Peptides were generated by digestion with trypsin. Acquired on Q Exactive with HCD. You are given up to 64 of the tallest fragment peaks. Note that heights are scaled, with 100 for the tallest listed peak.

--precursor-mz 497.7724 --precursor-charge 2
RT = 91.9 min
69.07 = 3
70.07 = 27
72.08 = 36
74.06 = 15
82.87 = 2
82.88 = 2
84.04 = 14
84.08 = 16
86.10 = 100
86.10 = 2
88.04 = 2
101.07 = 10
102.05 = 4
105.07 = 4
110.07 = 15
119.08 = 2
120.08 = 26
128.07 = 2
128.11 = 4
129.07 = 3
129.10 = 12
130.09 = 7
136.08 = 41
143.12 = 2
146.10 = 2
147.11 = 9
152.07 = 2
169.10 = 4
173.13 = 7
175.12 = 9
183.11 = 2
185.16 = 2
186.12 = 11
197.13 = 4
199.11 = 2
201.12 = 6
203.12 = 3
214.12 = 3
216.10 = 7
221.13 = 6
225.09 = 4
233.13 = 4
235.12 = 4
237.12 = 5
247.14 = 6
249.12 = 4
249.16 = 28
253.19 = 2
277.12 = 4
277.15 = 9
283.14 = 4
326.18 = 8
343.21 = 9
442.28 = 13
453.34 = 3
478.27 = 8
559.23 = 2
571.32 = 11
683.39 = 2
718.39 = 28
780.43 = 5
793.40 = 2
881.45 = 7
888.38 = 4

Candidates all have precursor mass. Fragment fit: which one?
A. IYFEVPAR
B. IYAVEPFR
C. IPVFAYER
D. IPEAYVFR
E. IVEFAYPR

A, namely IYFEVPAR. The number of matched b and y ions is 7 for A, 4 for B, 2 for C, 2 for D and 2 for E.

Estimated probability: 99%
Peak assignments:
mz,ion
86.10,imm(L/I)
136.08,imm(Y)
72.08,imm(V)
249.16,a2
718.39,y6
70.07,imm(P)
120.08,imm(F)
84.04,imm(E-H2O)
442.28,y4
571.32,y5
343.21,y3
175.12,y1
277.15,b2
326.18,y3-NH3
881.45,y7
197.13,internal-VP
169.10,internal-PA
277.12,internal-FE
249.12,internal-FE-CO
102.05,imm(E)